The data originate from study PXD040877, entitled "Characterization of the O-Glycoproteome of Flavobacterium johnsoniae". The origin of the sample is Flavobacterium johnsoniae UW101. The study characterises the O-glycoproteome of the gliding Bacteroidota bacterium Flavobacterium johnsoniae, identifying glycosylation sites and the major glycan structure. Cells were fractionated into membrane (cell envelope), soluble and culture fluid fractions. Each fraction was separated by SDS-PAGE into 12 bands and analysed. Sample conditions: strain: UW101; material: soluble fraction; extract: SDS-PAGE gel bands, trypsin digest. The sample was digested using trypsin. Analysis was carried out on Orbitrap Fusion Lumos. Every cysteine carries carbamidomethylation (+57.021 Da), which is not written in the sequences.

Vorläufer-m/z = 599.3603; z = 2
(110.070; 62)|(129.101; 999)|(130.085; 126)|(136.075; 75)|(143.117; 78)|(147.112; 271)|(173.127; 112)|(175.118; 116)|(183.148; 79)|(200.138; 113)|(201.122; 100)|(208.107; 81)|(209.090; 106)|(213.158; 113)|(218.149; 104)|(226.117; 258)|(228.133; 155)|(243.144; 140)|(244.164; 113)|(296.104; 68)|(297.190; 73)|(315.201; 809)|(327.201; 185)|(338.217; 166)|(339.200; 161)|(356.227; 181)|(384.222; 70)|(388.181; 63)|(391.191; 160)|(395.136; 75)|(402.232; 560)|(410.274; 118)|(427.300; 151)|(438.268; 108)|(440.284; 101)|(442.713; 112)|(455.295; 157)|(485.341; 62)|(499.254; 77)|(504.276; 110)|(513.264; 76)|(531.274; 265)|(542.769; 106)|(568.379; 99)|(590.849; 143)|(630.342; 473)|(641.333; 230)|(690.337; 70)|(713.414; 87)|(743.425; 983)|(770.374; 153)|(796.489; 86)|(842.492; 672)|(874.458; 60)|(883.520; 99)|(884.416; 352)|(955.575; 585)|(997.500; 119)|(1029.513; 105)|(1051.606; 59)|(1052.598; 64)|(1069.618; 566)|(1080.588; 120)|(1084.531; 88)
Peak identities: 147.112 (y1 +K); 218.149 (y2 +A); 315.201 (y3 +P); 402.232 (y4 +S); 531.274 (y5 +E); 630.342 (y6 +V); 743.425 (y7 +I); 842.492 (y8 +V); 955.575 (y9 +L); 1069.618 (y10 +N); 243.144 (b2 +KN); 356.227 (b3 +L); 455.295 (b4 +V); 568.379 (b5 +I); 796.489 (b7 +VE); 883.520 (b8 +S); 1051.606 (b10 +PA); 129.101 (y1-H2O); 130.085 (y1-NH3); 200.138 (y2-H2O); 201.122 (y2-NH3); 297.190 (y3-H2O); 384.222 (y4-H2O); 513.264 (y5-H2O); 1052.598 (y10-NH3); 226.117 (b2-NH3); 338.217 (b3-H2O); 339.200 (b3-NH3); 438.268 (b4-NH3); 427.300 (a4); 590.849 (parent-NH3++); 213.158 (internal LV); 228.133 (internal NL); 327.201 (internal NLV); 440.284 (internal NLVI)
Best hit: KNLVIVESPAK, 99%
Molecular formula: C54H96N14O16 | Monoisotopic mass: 1196.7129 Da | Bonds covered: 10 of 10 | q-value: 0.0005 | Species: Flavobacterium johnsoniae